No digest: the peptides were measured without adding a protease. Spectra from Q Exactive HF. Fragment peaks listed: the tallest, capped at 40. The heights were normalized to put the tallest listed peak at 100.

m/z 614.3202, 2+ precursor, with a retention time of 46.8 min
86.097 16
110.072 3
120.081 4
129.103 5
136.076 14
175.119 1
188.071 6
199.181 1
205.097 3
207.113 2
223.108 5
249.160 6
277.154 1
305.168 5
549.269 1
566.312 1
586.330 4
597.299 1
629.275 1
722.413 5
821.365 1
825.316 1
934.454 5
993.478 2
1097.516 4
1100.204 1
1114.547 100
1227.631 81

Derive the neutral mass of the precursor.
First m/z − 1.00728, then × 2: 1226.626 Da.

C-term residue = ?
Leucine or isoleucine, L/I.

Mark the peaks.
1114.547 y8 | 1227.631 p | 86.097 immonium L/I | 136.076 immonium Y | 249.160 a2 | 722.413 y5 | 934.454 y7-NH3 | 120.081 immonium F | 1097.516 y8-NH3 | 549.269 y8-NH3^2 | 277.154 b2 | 566.312 y4

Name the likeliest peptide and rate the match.
LYNDRMFRI
Confidence: 0.98

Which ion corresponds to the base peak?
The m/z 1114.547 peak is y8, meaning the last 8 residues (YNDRMFRI), charge 1+.

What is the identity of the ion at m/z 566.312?
m/z 566.312 is labelled y4, which refers to the last 4 residues (MFRI), charge 1+.

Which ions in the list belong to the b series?
b2.

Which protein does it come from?
Cytochrome b-c1 complex subunit 7 (UQCRB, P14927), residues 55 to 63.